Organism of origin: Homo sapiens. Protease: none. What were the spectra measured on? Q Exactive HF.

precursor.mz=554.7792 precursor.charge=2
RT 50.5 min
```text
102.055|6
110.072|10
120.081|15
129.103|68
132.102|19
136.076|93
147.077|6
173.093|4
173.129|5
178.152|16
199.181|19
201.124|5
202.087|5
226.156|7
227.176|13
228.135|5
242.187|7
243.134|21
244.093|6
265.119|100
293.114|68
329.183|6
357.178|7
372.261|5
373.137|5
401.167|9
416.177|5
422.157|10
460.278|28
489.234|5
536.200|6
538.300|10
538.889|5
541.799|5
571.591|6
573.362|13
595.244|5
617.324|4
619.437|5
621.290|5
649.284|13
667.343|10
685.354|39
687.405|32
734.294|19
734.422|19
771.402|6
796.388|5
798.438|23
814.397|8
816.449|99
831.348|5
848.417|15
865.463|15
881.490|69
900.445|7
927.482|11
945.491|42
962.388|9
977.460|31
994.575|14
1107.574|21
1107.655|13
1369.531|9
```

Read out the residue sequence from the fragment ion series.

Neutral mass 1107.544 Da (precursor m/z 554.7792, 2+).

Reading from the C-terminal end, the y series starts at water plus a proton (19.018):
y1 132.102: +113.084 = L/I
y? 460.278: +328.176 = an open gap
y? 573.362: +113.084 = L/I
y? 687.405: +114.043 = N
y? 816.449: +129.044 = E
y? 945.491: +129.042 = E
End of the y ladder to MH+: 163.06 = Y

b-ion ladder, read starting at the N-terminus, from a single proton (1.007):
b2 293.114: +292.107 = a gap that could be E + Y
b3 422.157: +129.043 = E
b4 536.200: +114.043 = N
b5 649.284: +113.084 = L/I
b7 848.417: +199.133 = a gap that could be A + K
b8 977.460: +129.043 = E
Interval from the last b ion to the full peptide (MH+ less H2O): 113.08 = L/I

These singly charged ions give only part of the sequence: YEENL<gap 199.133>EL. Read L as L or I.

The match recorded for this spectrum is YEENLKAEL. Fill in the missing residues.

KA accounts for the 199.133 gap (calc. 199.132).
Whole peptide: calculated 1107.545 Da, measured 1107.544.

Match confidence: secure, 99%
Fragment assignments: immonium E at 102.06, y1 at 132.10, immonium Y at 136.08, NL internal at 228.14, LK internal at 242.19, y2-H2O at 243.13, EN internal at 244.09, a2 at 265.12, b2 at 293.11, KAE internal at 329.18, ENL internal at 357.18, EEN internal at 373.14, b3 at 422.16, y4 at 460.28, b8^2 at 489.23, b4 at 536.20, y5 at 573.36, a5 at 621.29, b5 at 649.28, y6 at 687.41, y7-H2O at 798.44, y7 at 816.45, b7 at 848.42, y8-H2O at 927.48, y8 at 945.49, b8 at 977.46